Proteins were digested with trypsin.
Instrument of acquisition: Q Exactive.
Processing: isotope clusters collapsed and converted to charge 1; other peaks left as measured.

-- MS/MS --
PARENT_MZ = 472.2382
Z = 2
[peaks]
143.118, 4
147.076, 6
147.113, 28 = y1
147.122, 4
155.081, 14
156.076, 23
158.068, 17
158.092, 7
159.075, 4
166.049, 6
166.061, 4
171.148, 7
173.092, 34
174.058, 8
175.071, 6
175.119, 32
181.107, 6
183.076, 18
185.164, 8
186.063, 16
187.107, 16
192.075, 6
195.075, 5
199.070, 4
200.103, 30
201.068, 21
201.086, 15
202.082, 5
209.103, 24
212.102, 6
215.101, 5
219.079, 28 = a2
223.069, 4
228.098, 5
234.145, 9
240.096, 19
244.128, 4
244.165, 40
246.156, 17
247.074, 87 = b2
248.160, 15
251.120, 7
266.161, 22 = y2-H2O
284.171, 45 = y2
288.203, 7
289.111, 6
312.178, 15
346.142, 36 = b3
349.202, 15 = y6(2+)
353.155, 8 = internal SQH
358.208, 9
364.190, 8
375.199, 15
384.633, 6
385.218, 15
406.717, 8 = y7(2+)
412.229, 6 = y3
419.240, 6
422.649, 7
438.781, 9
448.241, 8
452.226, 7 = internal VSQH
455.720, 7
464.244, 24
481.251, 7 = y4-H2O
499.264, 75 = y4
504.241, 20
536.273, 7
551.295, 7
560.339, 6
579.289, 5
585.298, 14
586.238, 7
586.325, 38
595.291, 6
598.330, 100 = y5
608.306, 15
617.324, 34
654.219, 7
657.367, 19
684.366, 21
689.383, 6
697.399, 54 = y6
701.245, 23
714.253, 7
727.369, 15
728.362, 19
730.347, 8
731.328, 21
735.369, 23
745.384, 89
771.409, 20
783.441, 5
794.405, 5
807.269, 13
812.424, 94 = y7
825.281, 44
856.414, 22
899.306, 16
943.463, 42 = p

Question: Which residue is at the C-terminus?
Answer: That is lysine (K).

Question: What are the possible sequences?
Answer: MDVVSQHK - firm

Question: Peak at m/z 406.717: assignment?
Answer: The ion y7(2+) accounts for m/z 406.717: the last 7 residues (DVVSQHK), charge 2+.

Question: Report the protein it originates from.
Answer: Stalled ribosome sensor GCN1 (GCN1, Q92616), residues 213 to 220.

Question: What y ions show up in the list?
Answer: y1, y2, y3, y4, y5, y6 and y7.